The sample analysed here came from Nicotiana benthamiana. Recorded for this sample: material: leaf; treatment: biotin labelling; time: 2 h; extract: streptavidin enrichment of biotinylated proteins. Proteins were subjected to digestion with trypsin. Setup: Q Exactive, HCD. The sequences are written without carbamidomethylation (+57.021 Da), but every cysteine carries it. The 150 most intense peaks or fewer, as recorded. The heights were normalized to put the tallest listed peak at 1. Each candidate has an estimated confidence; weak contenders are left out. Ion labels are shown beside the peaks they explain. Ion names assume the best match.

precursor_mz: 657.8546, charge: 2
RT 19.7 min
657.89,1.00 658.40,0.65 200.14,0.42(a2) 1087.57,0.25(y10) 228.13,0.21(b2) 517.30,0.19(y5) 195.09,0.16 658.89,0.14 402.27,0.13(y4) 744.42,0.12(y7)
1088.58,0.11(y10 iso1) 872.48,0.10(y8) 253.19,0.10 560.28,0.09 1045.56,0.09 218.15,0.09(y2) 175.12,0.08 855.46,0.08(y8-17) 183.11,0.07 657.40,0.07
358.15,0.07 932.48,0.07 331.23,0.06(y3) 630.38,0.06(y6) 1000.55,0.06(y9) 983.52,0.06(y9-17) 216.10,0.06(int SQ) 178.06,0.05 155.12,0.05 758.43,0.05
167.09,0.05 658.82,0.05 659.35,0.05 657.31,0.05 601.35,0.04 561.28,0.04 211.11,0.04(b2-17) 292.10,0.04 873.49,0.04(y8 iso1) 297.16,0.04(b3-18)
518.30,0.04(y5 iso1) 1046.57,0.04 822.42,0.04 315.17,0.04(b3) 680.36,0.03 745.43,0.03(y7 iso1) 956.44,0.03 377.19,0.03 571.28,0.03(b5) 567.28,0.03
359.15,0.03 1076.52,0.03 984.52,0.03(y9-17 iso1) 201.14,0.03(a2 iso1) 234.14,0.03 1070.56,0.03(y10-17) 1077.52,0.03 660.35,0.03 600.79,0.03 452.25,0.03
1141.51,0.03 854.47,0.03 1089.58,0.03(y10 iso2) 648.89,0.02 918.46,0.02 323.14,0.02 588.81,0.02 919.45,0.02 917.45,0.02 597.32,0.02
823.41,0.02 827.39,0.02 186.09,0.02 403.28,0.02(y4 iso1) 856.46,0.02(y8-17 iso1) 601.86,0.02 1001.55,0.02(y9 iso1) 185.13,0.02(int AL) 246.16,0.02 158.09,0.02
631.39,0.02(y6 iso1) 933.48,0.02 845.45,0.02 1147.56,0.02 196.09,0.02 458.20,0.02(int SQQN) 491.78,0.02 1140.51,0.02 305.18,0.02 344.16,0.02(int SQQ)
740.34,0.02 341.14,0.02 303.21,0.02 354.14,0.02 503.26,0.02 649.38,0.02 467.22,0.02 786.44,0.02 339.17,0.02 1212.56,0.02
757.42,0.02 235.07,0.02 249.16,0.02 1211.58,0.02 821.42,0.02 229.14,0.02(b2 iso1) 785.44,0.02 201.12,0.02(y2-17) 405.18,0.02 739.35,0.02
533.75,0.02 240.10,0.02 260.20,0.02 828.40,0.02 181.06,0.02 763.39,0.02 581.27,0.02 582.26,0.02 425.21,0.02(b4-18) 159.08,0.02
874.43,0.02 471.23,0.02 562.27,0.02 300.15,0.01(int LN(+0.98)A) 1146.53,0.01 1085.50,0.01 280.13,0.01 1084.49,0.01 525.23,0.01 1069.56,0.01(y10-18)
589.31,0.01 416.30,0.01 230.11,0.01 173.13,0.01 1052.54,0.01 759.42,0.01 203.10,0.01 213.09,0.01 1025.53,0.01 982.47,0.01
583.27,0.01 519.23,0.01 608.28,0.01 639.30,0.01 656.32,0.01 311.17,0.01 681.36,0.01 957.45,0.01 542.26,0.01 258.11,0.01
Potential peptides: {"NLSQQNLN(+0.98)ALAK": 0.99}
Calculated mass: 1313.6939 Da
Explained intensity: 35%
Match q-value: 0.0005
Measured neutral mass: 1313.695 Da